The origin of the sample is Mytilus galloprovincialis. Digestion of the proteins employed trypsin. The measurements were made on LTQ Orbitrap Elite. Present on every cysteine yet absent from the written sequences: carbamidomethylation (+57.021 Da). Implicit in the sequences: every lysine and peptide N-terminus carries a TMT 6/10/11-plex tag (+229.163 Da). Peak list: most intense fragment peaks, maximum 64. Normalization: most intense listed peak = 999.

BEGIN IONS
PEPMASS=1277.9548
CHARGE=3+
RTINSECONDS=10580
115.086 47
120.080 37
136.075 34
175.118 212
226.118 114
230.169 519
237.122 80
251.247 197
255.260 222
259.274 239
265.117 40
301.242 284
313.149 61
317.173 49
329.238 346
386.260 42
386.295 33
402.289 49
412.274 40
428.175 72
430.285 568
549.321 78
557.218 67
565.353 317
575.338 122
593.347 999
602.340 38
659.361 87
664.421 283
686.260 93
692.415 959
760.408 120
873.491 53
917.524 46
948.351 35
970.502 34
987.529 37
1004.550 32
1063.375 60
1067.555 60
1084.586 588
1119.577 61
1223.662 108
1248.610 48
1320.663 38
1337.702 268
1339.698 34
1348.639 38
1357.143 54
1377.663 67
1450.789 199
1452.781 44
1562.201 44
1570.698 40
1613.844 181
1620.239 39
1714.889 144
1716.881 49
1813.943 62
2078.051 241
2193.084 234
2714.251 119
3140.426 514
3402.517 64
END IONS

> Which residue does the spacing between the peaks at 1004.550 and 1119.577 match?
The gap equals 115.027 and corresponds to aspartate (D), which has a residue mass of 115.027.

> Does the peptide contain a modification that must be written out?
Nope.

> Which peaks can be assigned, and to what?
y1 (175.118), y4 (602.340), y5 (659.361), y6 (760.408), y7 (873.491), y8 (987.529), y9 (1084.586), y17 (2078.051), y18 (2193.084), y22++ (1357.143), y26 (3140.426), y26++ (1570.698), y27++ (1620.239), y28 (3402.517), b1 (329.238), b2 (430.285), b3 (593.347), b4 (692.415), b6 (917.524), b7 (1004.550), b8 (1119.577), b9 (1248.610), b10 (1377.663), y8-NH3 (970.502), y9-NH3 (1067.555), y10-NH3 (1223.662), y11-NH3 (1337.702), y12-NH3 (1450.789), y13-NH3 (1613.844), y14-NH3 (1714.889), y15-NH3 (1813.943), y22-NH3++ (1348.639), y26-NH3++ (1562.201), b2-H2O (412.274), b3-H2O (575.338), a1 (301.242), a2 (402.289), a3 (565.353), a4 (664.421), PQ internal (226.118), TY-CO internal (237.122), TY internal (265.117), PQS internal (313.149), PQSD internal (428.175), PQSDE internal (557.218), PQSDEE internal (686.260), immonium F (120.080), immonium Y (136.075), whole tag (230.169)

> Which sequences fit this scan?
VTYVPQSDEEFDDSCVTYLNRPNITGWQIR
Conf.: high, 99%
Also possible: none in contention